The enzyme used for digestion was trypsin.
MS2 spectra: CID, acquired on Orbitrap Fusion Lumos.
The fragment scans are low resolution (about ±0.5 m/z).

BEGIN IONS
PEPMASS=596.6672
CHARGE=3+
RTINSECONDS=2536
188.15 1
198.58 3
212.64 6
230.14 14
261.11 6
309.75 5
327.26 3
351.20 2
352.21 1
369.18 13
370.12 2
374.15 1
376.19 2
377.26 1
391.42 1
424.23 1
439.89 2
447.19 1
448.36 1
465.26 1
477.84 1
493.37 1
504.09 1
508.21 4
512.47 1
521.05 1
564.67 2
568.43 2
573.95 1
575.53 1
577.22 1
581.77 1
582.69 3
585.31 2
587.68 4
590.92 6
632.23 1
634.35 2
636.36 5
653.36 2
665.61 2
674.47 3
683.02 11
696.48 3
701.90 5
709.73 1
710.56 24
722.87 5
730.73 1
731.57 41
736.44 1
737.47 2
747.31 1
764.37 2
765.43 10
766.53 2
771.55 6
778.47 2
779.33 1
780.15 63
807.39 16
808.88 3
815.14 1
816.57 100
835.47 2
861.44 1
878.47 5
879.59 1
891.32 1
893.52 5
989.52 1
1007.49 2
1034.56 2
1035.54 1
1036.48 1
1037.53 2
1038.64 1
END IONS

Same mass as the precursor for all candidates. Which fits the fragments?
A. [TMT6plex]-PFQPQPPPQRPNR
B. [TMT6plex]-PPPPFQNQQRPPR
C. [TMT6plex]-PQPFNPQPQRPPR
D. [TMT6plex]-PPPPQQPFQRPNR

Answer: B
Matched b and y ions: 4 for A, 16 for B, 10 for C and 8 for D.

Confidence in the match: confident
Matched peaks: {"y12(2+)": 731.57, "b10(2+)": 710.56, "b12(2+)": 807.39, "y3": 369.18, "y11(2+)": 683.02, "b5": 765.43, "p-18(3+)": 590.92, "y7-17": 878.47, "y5-17": 636.36, "b6": 893.52, "y4-17": 508.21, "b1": 327.26, "y6-17": 764.37, "y3 iso1": 370.12, "y5": 653.36, "a5": 737.47, "b8(2+)": 568.43, "b5 iso1": 766.53, "y7-17 iso1": 879.59}